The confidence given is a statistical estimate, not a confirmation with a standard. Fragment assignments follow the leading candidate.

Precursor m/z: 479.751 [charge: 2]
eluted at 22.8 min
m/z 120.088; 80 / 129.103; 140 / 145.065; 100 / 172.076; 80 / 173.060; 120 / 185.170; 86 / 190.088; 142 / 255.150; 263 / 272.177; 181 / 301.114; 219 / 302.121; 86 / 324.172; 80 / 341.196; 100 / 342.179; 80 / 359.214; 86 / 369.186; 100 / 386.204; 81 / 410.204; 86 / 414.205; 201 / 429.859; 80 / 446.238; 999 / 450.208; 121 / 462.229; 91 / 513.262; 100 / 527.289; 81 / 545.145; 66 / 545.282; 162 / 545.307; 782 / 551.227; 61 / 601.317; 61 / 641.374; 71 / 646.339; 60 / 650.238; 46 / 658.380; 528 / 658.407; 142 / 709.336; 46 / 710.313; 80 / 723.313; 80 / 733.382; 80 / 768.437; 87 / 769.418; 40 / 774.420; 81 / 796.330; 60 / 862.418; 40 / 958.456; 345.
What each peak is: y2-NH3 (255.150); y2 (272.177); b3 (301.114); y3-H2O (341.196); y3-NH3 (342.179); a4 (386.204); b4 (414.205); y4 (446.238); b5 (513.262); y5-H2O (527.289); y5 (545.307); y6-NH3 (641.374); y6 (658.380); y7-H2O (768.437); y7-NH3 (769.418)
Possible identities:
* DGQLVSSPR: 99%
Theoretical neutral mass: 957.4880 Da; Intensity explained: 57%; Bond coverage: 4 of 8; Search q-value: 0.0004; Stretches of unproven order: D1-Q3, P8-R9

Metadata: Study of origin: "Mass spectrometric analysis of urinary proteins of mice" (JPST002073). Source organism: Mus musculus. Sample conditions: material: urine. The digesting enzyme was trypsin. Run on TripleTOF 5600.